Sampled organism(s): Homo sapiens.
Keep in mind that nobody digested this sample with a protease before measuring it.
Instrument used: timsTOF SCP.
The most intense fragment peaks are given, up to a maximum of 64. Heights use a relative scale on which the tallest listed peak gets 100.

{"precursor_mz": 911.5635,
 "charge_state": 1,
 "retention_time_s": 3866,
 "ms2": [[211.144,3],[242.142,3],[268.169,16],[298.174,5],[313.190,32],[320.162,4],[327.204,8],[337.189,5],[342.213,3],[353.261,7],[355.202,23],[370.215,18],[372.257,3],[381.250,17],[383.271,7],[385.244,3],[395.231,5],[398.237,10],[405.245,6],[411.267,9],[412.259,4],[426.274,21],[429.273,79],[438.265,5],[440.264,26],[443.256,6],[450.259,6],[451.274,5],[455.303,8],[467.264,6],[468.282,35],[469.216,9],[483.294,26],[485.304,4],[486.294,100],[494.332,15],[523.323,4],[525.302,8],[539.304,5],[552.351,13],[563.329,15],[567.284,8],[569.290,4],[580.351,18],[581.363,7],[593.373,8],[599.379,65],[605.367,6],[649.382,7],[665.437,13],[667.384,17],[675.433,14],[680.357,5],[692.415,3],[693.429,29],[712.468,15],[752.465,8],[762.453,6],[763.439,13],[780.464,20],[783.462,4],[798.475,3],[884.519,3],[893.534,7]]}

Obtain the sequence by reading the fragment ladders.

With a charge of 1+, the precursor at m/z 911.5635 amounts to 910.556 Da as a neutral molecule.

y series from the C-terminal end, starting value H2O + H+ (19.018):
y(n) 429.273: +410.255 = unidentified residues
y(n) 486.294: +57.021 = G
y(n) 599.379: +113.085 = L/I
y(n) 712.468: +113.089 = L/I
What remains between the final y ion and the whole peptide (MH+)? 199.10 = a mass that would fit A + Q

Reading the b ions from the N-terminus, with a proton (1.007) as the start:
b(n) 313.190: +312.183 = possibly R + R
b(n) 426.274: +113.084 = L/I
b(n) 483.294: +57.020 = G
b(n) 580.351: +97.057 = P
b(n) 693.429: +113.078 = L/I
b(n) 780.464: +87.035 = S
Interval from the last b ion to the full peptide (MH+ less H2O): 113.09 = L/I

So far the sequence reads [gap 199.10]LLGPLSL, with masses in place of the unread parts. Leu and Ile weigh the same, so both are written L.

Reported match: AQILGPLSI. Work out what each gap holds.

The gap of 199.10 is AQ, calculated 199.096.
Peptide mass: 910.549 Da (calculated).

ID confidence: 99%
Peaks accounted for: 211.144 [PL internal]; 268.169 [LGP internal]; 298.174 [PLS internal]; 313.190 [b3]; 355.202 [GPLS internal]; 381.250 [ILGP internal]; 411.267 [y4-H2O]; 412.259 [QILG internal]; 426.274 [b4]; 429.273 [y4]; 455.303 [a5]; 468.282 [y5-H2O]; 483.294 [b5]; 486.294 [y5]; 552.351 [a6]; 563.329 [b6-NH3]; 580.351 [b6]; 581.363 [y6-H2O]; 599.379 [y6]; 665.437 [a7]; 693.429 [b7]; 712.468 [y7]; 752.465 [a8]; 762.453 [b8-H2O]; 763.439 [b8-NH3]; 780.464 [b8]